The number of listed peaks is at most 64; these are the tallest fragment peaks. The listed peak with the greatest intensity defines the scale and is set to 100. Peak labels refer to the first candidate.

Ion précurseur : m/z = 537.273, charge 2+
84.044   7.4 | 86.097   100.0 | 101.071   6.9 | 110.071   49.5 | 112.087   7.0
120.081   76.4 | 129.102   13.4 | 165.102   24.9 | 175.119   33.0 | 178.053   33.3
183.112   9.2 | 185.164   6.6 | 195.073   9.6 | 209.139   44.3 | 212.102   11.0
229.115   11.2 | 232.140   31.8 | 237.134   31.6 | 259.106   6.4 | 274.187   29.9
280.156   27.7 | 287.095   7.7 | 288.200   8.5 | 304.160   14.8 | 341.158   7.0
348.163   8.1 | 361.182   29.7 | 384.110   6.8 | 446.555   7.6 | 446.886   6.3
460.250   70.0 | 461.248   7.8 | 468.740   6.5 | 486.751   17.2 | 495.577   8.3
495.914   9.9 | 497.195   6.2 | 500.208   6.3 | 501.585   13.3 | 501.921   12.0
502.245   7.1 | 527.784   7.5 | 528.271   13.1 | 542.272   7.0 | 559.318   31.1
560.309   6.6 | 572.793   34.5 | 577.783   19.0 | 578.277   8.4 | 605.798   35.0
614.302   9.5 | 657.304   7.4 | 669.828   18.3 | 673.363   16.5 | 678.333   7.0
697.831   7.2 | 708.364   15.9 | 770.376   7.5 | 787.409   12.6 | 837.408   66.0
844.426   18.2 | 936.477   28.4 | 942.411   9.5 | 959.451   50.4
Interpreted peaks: E-H2O immonium at 84.044 | L/I immonium at 86.097 | R-NH3 immonium at 112.087 | y1+ at 175.119 | b2+ at 229.115 | y2+ at 232.140 | internal DGN at 287.095 | y3+ at 361.182 | y4+ at 460.250 | b5-NH3+ at 497.195 | y5+ at 559.318 | y6+ at 673.363 | y7-NH3+ at 770.376 | y7+ at 787.409 | y8+ at 844.426 | y9+ at 959.451
Possible peptides:
1) LDGNNVVEGR selected as M+1 | highly likely
2) HVEFKEER | less likely
Modified residues: none; Chemical formula: C43H73N15O17; Matched intensity: 35%; Backbone bonds with an ion: 9 of 9; Observed mass: 1072.531 Da (M+1 peak)

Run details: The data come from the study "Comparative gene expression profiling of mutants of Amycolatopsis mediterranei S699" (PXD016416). The specimen is from Amycolatopsis mediterranei S699. The peptides come from proteins digested with trypsin. Tandem mass spectra were obtained on Q Exactive.